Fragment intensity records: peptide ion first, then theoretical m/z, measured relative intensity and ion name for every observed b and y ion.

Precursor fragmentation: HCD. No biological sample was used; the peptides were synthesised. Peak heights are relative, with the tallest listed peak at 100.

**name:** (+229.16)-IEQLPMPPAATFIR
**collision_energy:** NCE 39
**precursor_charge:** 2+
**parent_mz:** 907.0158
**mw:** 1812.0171
m/z (Th), norm. int. %, label
175.119, 23, y1
288.203, 4, y2
343.254, 36, b1
435.271, 4, y3
436.753, 4, y8²⁺
472.297, 56, b2
536.319, 3, y4
600.355, 100, b3
607.356, 4, y5
678.393, 2, y6
713.440, 51, b4
775.446, 6, y7
810.492, 9, b5
872.499, 31, y8
941.533, 32, b6
1003.539, 4, y9
1100.592, 81, y10
1206.675, 1, b9
1213.676, 13, y11
1341.735, 8, y12
1470.777, 14, y13
END

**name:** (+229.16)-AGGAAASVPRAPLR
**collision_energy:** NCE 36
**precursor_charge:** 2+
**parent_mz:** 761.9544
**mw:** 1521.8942
m/z (Th), norm. int. %, label
175.119, 100, y1
301.207, 68, b1
358.229, 23, b2
385.256, 30, y3
415.250, 27, b3
456.293, 31, y4
486.287, 47, b4
534.312, 38, b10²⁺
557.324, 50, b5
569.830, 9, b11²⁺
611.854, 7, y13²⁺
628.362, 50, b6
674.899, 11, b13²⁺
709.447, 11, y6
715.394, 88, b7
END

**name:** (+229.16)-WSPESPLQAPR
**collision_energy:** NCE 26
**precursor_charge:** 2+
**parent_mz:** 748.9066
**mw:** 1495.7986
m/z (Th), norm. int. %, label
175.119, 10, y1
272.172, 13, y2
343.209, 12, y3
416.250, 89, b1
471.267, 4, y4
503.282, 83, b2
681.404, 14, y6
729.377, 45, b4
768.436, 49, y7
816.409, 30, b5
897.479, 5, y8
994.532, 100, y9
1026.546, 12, b7
1081.564, 95, y10
1154.604, 25, b8
1225.641, 28, b9
1322.694, 5, b10
END

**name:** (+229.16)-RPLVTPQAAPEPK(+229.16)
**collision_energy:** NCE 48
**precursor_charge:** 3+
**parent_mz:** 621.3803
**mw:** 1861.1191
m/z (Th), norm. int. %, label
237.168, 4, y2²⁺
298.708, 4, b3²⁺
348.242, 3, b4²⁺
376.276, 23, y1
386.271, 13, b1
398.766, 9, b5²⁺
447.292, 7, b6²⁺
473.328, 100, y2
511.321, 27, b7²⁺
546.840, 4, b8²⁺
596.408, 4, b3
602.371, 4, y3
695.477, 3, b4
699.424, 12, y4
770.461, 3, y5
796.524, 6, b5
1021.636, 3, b7
END

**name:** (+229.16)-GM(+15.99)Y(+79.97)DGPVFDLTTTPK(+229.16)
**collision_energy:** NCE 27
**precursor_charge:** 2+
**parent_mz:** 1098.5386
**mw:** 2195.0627
m/z (Th), norm. int. %, label
287.192, 4, b1
376.276, 7, y1
434.227, 3, b2
473.328, 100, y2
574.376, 21, y3
675.424, 13, y4
677.257, 2, b3
776.472, 11, y5
792.284, 60, b4
849.305, 5, b5
889.556, 28, y6
1004.583, 7, y7
1045.426, 10, b7
1151.651, 10, y8
1192.495, 5, b8
1307.522, 15, b9
1347.772, 4, y10
1404.794, 38, y11
1420.606, 3, b10
1521.653, 2, b11
1723.749, 2, b13
END

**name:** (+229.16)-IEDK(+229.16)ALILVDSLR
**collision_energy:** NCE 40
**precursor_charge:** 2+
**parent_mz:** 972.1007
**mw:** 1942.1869
m/z (Th), norm. int. %, label
175.119, 47, y1
288.203, 4, y2
343.254, 16, b1
375.235, 100, y3
472.297, 15, b2
490.262, 10, y4
564.855, 33, b6²⁺
587.324, 35, b3
589.330, 7, y5
621.397, 31, b7²⁺
677.939, 20, b8²⁺
678.942, 26, y10²⁺
702.414, 11, y6
727.473, 6, b9²⁺
736.456, 4, y11²⁺
784.987, 22, b10²⁺
800.977, 3, y12²⁺
815.499, 9, y7
828.503, 5, b11²⁺
928.583, 8, y8
944.582, 12, b4
999.620, 9, y9
1015.619, 16, b5
1128.703, 23, b6
1241.787, 12, b7
1354.871, 7, b8
1356.878, 23, y10
1471.905, 5, y11
1568.966, 7, b10
1769.083, 6, b12
END

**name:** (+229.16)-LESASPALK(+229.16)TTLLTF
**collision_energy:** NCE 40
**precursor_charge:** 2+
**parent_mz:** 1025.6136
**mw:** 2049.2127
m/z (Th), norm. int. %, label
166.086, 8, y1
267.134, 10, y2
343.254, 99, b1
472.297, 100, b2
559.329, 77, b3
630.366, 80, b4
678.419, 66, b9²⁺
717.398, 92, b5
728.942, 52, b10²⁺
779.466, 90, b11²⁺
836.008, 40, b12²⁺
885.488, 51, b7
892.550, 13, b13²⁺
998.572, 33, b8
1052.655, 7, y7
1165.739, 5, y8
1333.829, 7, y10
END

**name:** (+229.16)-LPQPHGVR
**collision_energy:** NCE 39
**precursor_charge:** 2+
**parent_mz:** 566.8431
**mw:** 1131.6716
m/z (Th), norm. int. %, label
175.119, 23, y1
274.187, 2, y2
283.164, 1, y5²⁺
331.209, 8, y3
343.254, 66, b1
395.720, 3, y7²⁺
401.742, 13, b5²⁺
430.253, 24, b6²⁺
440.307, 3, b2
468.268, 2, y4
479.787, 7, b7²⁺
565.320, 27, y5
568.366, 36, b3
693.379, 3, y6
790.432, 100, y7
802.477, 4, b5
859.499, 4, b6
END

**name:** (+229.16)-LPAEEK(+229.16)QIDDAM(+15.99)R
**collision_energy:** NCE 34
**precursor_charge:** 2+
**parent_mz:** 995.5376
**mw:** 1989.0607
m/z (Th), norm. int. %, label
175.119, 17, y1
343.254, 100, b1
393.191, 27, y3
440.307, 3, b2
508.218, 23, y4
511.344, 6, b3
623.245, 3, y5
627.877, 2, b7²⁺
640.387, 7, b4
675.848, 4, y9²⁺
684.419, 3, b8²⁺
741.932, 5, b9²⁺
769.429, 7, b5
799.445, 8, b10²⁺
824.414, 30, y12²⁺
834.964, 4, b11²⁺
908.482, 4, b12²⁺
1126.687, 3, b6
1254.746, 3, b7
1367.830, 2, b8
1482.857, 15, b9
1597.884, 10, b10
1647.821, 5, y12
END

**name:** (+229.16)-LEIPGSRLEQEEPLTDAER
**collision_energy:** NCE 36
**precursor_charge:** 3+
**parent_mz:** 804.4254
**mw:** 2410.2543
m/z (Th), norm. int. %, label
175.119, 81, y1
304.162, 3, y2
343.254, 27, b1
375.199, 100, y3
401.209, 2, y7²⁺
472.297, 73, b2
490.226, 7, y4
491.798, 10, b7²⁺
548.340, 2, b8²⁺
585.381, 54, b3
591.273, 8, y5
612.861, 12, b9²⁺
676.890, 3, b10²⁺
704.357, 3, y6
739.455, 5, b5
741.412, 15, b11²⁺
801.410, 44, y7
805.933, 34, b12²⁺
826.487, 5, b6
854.459, 3, b13²⁺
911.001, 2, b14²⁺
913.948, 7, y16²⁺
930.453, 12, y8
970.490, 5, y17²⁺
1019.039, 7, b16²⁺
1035.011, 2, y18²⁺
1059.495, 7, y9
1119.079, 5, b18²⁺
1187.554, 7, y10
1316.596, 3, y11
1429.681, 3, y12
END